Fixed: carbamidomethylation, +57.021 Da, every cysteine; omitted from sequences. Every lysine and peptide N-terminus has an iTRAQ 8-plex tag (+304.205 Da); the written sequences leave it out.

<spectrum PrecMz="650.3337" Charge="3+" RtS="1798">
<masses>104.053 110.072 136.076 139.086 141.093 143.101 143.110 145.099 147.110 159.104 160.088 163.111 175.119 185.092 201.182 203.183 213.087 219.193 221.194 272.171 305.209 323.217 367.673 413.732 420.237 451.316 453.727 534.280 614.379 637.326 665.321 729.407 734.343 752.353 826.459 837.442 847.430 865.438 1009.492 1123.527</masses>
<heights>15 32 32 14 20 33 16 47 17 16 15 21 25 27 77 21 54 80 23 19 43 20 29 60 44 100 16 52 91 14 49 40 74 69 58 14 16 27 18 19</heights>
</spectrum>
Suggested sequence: DNMSISGNPDYK
Estimated probability: 99%
Formula: C69[13C]14H133N21[15N]2O28S; Calculated monoisotopic mass: 1947.9822 Da; Precursor error: -1.5 ppm; Cleavages seen: 10 of 11; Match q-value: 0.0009; Order not shown by the fragments: S6-G7
Fragment ions: y1 = 451.32; y2 = 614.38; b4-18 = 734.34; b4 = 752.35; y4(2+) = 413.73; y4 = 826.46; int PD = 213.09; b2 = 534.28; b3 = 665.32; b1 = 420.24; cleaved tag = 305.21; y3 = 729.41; immonium Y = 136.08; b5 = 865.44; int PD-28 = 185.09; b8 = 1123.53; b7 = 1009.49; b5-18 = 847.43; immonium M = 104.05; a3 = 637.33; a5 = 837.44

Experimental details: The analysed material came from Penaeus vannamei. Experimental condition: material: hepatopancreas; treatment: white spot syndrome virus infection; time: 12 h post infection. Digestion: trypsin. The spectra were recorded on Q Exactive HF.